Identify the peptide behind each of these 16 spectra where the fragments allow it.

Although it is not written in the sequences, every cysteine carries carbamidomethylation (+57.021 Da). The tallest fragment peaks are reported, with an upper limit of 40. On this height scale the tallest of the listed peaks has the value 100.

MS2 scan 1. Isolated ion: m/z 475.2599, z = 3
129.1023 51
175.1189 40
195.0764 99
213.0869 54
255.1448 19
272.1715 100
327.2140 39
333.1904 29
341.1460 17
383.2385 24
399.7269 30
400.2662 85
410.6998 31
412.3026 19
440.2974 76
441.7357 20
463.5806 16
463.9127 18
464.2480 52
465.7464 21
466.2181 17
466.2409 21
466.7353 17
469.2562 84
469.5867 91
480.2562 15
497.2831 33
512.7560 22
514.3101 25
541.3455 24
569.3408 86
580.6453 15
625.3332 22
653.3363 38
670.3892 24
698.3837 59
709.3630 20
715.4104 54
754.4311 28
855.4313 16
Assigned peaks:
y1 +R 175.1189
y2 +P 272.1715
y7 855.4313
b4 440.2974
b5 +E 569.3408
b6 +T 670.3892
b7^2+ +Q 399.7269
b11^2+ 625.3332
y2-17 255.1448
a4 412.3026
a5 541.3455
parent-18^3+ 469.2562
parent-17^3+ 469.5867
Suggested sequence: VLARETQPQEPR
Match confidence: fair

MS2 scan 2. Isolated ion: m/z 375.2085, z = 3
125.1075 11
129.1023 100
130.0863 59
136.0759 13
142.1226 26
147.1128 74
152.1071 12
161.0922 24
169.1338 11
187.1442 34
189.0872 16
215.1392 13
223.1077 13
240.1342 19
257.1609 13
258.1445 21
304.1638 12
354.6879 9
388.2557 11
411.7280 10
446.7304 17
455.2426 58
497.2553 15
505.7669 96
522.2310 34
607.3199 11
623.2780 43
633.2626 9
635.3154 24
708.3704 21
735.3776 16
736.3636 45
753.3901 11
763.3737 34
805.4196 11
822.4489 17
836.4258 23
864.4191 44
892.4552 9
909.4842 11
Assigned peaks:
y1 +K 147.1128
y3 +LQ 388.2557
y6 +YRD 822.4489
y6^2+ 411.7280
y7 +S 909.4842
y7^2+ 455.2426
y8^2+ +T 505.7669
b2 +LT 215.1392
b6 736.3636
y1-18 129.1023
y1-17 130.0863
y2-18 257.1609
y2-17 258.1445
y6-17 805.4196
y7-17 892.4552
y7-17^2+ 446.7304
y8-17^2+ 497.2553
a2 187.1442
a6 708.3704
int. TS-28 161.0922
int. TS 189.0872
int. SYRD 522.2310
Y immonium 136.0759
Suggested sequence: LTSYRDLQK
Match confidence: good
Precursor mass error: +0.3 ppm | From protein: Caprin homolog (LOC113508429, A0A7E5X247) | Taxon: Trichoplusia ni

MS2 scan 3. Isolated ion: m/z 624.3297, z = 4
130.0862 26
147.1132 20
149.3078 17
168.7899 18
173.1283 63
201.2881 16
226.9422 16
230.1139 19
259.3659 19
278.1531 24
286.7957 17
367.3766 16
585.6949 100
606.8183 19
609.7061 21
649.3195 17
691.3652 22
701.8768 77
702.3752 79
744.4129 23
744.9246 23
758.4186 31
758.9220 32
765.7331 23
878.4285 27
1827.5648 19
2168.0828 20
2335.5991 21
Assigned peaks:
y1 +K 147.1132
y2 +M 278.1531
y5 +LEE 649.3195
y7 +TQ 878.4285
b11^2+ 701.8768
b12^2+ +L 758.4186
y1-17 130.0862
a2 173.1283
b11^2+ isotope 702.3752
b12^2+ isotope 758.9220
Suggested sequence: TVLERENRLYQLTTQLEEMK
Match confidence: good
Precursor mass error: -0.0 ppm | From protein: Uncharacterized protein LOC113494159 isoform X1 (LOC113494159, A0A7E5VIY4) | Taxon: Trichoplusia ni

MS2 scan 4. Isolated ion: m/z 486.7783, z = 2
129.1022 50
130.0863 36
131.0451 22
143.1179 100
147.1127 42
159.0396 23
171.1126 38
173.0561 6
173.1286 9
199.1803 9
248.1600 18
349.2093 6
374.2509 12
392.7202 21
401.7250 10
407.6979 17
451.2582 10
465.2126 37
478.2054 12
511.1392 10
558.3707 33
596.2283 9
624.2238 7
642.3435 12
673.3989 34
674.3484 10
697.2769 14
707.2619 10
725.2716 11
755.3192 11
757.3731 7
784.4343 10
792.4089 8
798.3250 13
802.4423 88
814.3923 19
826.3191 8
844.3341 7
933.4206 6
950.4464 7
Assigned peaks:
y1 +K 147.1127
y3 +AR 374.2509
y5 +AI 558.3707
y6 +D 673.3989
y7 +E 802.4423
y7^2+ 401.7250
y8^2+ +V 451.2582
b2 +AV 171.1126
y1-18 129.1022
y1-17 130.0863
y7-18 784.4343
y7-18^2+ 392.7202
a2 143.1179
Suggested sequence: AVEDAIARK
Match confidence: good
Precursor mass error: +2.1 ppm | From protein: Zinc finger CCCH domain-containing protein 18 (LOC113501129, A0A7E5WBB9) | Taxon: Trichoplusia ni

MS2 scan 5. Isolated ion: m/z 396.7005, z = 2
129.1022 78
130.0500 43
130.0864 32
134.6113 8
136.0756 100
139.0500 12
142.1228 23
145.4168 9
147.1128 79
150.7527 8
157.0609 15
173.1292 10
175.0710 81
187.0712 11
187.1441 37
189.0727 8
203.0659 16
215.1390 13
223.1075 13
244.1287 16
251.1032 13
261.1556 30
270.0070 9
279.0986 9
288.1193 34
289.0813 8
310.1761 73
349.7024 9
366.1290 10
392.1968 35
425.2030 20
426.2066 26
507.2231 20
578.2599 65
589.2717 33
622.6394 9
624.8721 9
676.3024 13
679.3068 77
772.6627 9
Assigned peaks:
y1 +K 147.1128
y2 +N 261.1556
y3 +M 392.1968
y4 +D 507.2231
y5 +A 578.2599
y6 +T 679.3068
b2 +IT 215.1390
y1-18 129.1022
y1-17 130.0864
y2-17 244.1287
a2 187.1441
int. TAD 288.1193
Suggested sequence: ITADMNK
Match confidence: firm
Precursor mass error: +2.2 ppm | From protein: Uncharacterized protein LOC113505117 isoform X1 (LOC113505117, A0A7E5WTG4) | Taxon: Trichoplusia ni

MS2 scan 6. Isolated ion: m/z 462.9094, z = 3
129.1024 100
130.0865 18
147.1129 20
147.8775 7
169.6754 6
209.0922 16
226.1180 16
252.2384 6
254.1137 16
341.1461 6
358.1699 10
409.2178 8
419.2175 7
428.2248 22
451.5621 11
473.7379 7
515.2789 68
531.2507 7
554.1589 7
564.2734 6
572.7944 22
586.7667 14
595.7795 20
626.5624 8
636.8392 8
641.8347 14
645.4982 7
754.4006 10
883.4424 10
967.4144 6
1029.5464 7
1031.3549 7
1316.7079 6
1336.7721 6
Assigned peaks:
y1 +K 147.1129
y8 1029.5464
y8^2+ 515.2789
y9^2+ +D 572.7944
y10^2+ +K 636.8392
b3 +NKD 358.1699
b7^2+ 428.2248
y1-18 129.1024
y1-17 130.0865
y9-17^2+ 564.2734
b2-17 226.1180
b3-17 341.1461
b7-18^2+ 419.2175
int. PIRMQQ 754.4006
Suggested sequence: NKDPIRMQQEK
Match confidence: good
Precursor mass error: -1.6 ppm | From protein: Uncharacterized protein LOC113496812 (LOC113496812, A0A7E5VUN0) | Taxon: Trichoplusia ni

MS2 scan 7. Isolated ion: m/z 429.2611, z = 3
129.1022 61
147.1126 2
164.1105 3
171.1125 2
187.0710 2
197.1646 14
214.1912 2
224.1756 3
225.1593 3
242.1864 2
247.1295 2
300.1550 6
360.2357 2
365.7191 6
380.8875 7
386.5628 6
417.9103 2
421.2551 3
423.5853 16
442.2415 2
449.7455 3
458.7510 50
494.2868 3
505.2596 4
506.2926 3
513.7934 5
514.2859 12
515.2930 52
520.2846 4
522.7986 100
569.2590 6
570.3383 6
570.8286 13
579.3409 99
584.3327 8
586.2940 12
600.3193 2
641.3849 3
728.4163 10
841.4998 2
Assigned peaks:
y1 +K 147.1126
y3 +GR 360.2357
y9^2+ 494.2868
y10^2+ +G 522.7986
y11^2+ +L 579.3409
y11^3+ 386.5628
b2 +KL 242.1864
b11^2+ 570.3383
y1-18 129.1022
y6-17 641.3849
y7-17 728.4163
y8-17 841.4998
y8-17^2+ 421.2551
y10-18^2+ 513.7934
y10-17^2+ 514.2859
y11-17^2+ 570.8286
b2-18 224.1756
b2-17 225.1593
a2 214.1912
parent-17^3+ 423.5853
int. LG 171.1125
int. GE 187.0710
int. LGE 300.1550
Suggested sequence: KLGEISAARGRK
Match confidence: good
Precursor mass error: -0.9 ppm | From protein: Eukaryotic translation initiation factor 3 subunit C (LOC113503061, A0A7E5WK01) | Taxon: Trichoplusia ni

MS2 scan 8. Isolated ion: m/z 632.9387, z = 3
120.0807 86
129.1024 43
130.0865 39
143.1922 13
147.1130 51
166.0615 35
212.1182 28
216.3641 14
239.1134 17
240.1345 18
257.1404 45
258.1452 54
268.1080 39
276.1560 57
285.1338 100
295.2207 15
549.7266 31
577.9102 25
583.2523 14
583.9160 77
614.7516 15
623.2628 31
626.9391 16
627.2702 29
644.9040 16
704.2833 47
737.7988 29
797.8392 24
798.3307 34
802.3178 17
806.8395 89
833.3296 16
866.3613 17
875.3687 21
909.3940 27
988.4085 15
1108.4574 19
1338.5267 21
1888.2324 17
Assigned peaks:
y1 +K 147.1130
y2 +E 276.1560
y7 909.3940
y13^2+ 806.8395
y14^2+ +H 875.3687
y14^3+ 583.9160
b2 +FH 285.1338
b8 988.4085
b10^2+ +EQ 623.2628
y1-18 129.1024
y1-17 130.0865
y2-18 258.1452
y13-18^2+ 797.8392
y13-17^2+ 798.3307
y14-18^2+ 866.3613
b10-17^2+ 614.7516
b13-18^2+ 802.3178
a2 257.1404
parent-18^3+ 626.9391
parent-17^3+ 627.2702
int. HT 239.1134
F immonium 120.0807
Suggested sequence: FHTDRSEDEQFNDEK
Match confidence: good
Precursor mass error: +1.1 ppm | From protein: Protein Mo25 (LOC113493450, A0A7E5VG32) | Taxon: Trichoplusia ni

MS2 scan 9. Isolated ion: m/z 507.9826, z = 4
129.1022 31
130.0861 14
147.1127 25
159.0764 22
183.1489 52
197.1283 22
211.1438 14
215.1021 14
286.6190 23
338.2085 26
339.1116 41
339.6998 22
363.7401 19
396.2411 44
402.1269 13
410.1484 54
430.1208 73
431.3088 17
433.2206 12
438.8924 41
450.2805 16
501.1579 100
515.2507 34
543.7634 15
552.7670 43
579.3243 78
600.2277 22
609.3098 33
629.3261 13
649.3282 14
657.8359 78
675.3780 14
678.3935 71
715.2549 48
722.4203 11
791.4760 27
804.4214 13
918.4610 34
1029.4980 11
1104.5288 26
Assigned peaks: none
Suggested sequence: none found

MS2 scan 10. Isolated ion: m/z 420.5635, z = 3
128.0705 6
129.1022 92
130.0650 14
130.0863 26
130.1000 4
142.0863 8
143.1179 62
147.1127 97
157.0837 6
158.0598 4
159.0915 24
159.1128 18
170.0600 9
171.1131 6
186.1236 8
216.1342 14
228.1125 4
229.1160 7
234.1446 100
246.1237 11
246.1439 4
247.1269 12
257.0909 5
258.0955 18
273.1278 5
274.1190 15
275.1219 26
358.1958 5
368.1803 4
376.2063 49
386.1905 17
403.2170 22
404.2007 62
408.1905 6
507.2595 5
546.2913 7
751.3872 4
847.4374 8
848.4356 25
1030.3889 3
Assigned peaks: none
Suggested sequence: no reliable match

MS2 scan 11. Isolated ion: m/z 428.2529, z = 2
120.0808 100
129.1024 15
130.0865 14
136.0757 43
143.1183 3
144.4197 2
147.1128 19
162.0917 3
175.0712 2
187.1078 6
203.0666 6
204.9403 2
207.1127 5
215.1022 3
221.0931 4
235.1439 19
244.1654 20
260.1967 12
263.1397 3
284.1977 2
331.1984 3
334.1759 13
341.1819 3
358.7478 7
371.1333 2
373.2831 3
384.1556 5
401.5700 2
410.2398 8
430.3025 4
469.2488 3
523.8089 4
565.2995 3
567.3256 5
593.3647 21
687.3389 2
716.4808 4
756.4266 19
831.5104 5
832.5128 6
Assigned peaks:
y1 +K 147.1128
y2 +L 260.1967
y3 +L 373.2831
y4 +G 430.3025
y5 +Y 593.3647
y6 +Y 756.4266
b2 +VY 263.1397
y1-18 129.1024
y1-17 130.0865
a2 235.1439
int. GLL 284.1977
int. YGL 334.1759
int. YYG 384.1556
Y immonium 136.0757
Suggested sequence: VYYGLLK
Match confidence: firm
Precursor mass error: +1.2 ppm | From protein: Transcription initiation factor TFIID subunit 5 (LOC113506436, A0A7E5WY38) | Taxon: Trichoplusia ni

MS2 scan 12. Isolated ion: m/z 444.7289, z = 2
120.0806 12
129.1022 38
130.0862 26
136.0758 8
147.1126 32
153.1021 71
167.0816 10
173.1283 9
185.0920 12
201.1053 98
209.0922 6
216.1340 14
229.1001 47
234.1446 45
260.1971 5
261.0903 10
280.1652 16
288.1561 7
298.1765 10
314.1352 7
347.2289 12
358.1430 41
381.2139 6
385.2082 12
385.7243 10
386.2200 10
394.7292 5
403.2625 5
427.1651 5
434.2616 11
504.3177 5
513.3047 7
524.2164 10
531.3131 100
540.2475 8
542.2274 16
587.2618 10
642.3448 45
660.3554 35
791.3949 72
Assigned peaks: none
Suggested sequence: unknown

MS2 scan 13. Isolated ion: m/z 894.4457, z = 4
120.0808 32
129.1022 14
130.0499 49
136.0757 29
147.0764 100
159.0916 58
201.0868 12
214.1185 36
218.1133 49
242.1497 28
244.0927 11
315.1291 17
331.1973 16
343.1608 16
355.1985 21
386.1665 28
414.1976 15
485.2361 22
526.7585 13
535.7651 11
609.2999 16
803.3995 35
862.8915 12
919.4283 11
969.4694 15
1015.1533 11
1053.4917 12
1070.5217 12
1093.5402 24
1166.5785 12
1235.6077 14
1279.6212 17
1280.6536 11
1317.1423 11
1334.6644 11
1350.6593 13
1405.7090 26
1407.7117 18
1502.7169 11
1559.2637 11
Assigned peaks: none
Suggested sequence: no peptide assigned

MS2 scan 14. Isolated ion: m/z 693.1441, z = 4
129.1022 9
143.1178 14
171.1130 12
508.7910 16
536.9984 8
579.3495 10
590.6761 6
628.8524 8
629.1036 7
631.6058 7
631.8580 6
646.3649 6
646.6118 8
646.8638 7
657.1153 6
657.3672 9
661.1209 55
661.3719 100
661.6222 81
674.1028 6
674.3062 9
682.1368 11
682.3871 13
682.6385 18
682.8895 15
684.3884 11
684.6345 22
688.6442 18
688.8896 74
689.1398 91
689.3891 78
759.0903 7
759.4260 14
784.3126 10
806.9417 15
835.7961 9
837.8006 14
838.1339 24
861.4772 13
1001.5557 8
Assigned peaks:
y8 1001.5557
y13^2+ 806.9417
y20^3+ 759.0903
b2 +AV 171.1130
b12^2+ 579.3495
b16^3+ 536.9984
y1-18 129.1022
b7-17 646.3649
a2 143.1178
parent-18^4+ 688.6442
parent-17^4+ 688.8896
parent-17^4+ isotope 689.1398
parent-17^4+ 2nd isotope 689.3891
y20^3+ isotope 759.4260
Suggested sequence: AVAPRPAAGPLRPVVRCPTVRYHTK
Match confidence: good
Precursor mass error: -0.9 ppm | From protein: 60S ribosomal protein L13 (LOC113497028, A0A7E5VV98) | Taxon: Trichoplusia ni

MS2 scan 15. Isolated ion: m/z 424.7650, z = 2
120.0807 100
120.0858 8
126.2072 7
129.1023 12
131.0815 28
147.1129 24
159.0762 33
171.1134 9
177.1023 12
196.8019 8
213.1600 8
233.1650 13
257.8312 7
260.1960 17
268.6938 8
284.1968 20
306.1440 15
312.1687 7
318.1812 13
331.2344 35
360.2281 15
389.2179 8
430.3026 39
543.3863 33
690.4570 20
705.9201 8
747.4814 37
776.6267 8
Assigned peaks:
y1 +K 147.1129
y2 +I 260.1960
y3 +A 331.2344
y4 +V 430.3026
y5 +L 543.3863
y6 +F 690.4570
y7 +G 747.4814
b2 +TG 159.0762
b3 +F 306.1440
y1-18 129.1023
a2 131.0815
int. VA 171.1134
int. LV 213.1600
int. LVA 284.1968
int. GFL 318.1812
int. FLV 360.2281
F immonium 120.0807
Suggested sequence: TGFLVAIK
Match confidence: firm
Precursor mass error: -1.5 ppm | From protein: Aurora kinase (LOC113499204, A0A7E5W4E2) | Taxon: Trichoplusia ni

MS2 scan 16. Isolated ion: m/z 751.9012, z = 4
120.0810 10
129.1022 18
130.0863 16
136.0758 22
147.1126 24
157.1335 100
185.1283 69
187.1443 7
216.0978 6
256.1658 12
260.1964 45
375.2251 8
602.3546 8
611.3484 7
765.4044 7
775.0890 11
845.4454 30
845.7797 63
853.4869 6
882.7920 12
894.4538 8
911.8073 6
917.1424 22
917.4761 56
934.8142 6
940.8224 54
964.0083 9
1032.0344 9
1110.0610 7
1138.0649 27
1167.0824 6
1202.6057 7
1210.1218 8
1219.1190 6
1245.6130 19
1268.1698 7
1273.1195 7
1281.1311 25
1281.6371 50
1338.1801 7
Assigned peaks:
y1 +K 147.1126
y2 +I 260.1964
y3 +D 375.2251
y5 +NL 602.3546
y7 +YE 894.4538
y22^3+ 845.4454
y24^3+ +SQ 917.1424
y25^3+ +A 940.8224
b2 +AL 185.1283
b3 +A 256.1658
y1-18 129.1022
y1-17 130.0863
a2 157.1335
int. SQ 216.0978
Y immonium 136.0758
y22^3+ isotope 845.7797
y24^3+ isotope 917.4761
Suggested sequence: ALASQPDSYERLARAIAPSIYENLDIK
Match confidence: good
Precursor mass error: +3.0 ppm | From protein: DNA replication licensing factor MCM4 (LOC113503128, A0A7E5WIZ7) | Taxon: Trichoplusia ni

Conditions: Species of origin: Trichoplusia ni. Sample conditions: strain: High Five cells; material: purified recombinant human UBR4/KCMF1/CALM1 complex with copurified insect proteins; extract: HisTrap affinity and size-exclusion purification. The digestion used trypsin. Spectra were acquired by HCD fragmentation; the instrument was Orbitrap Exploris 480.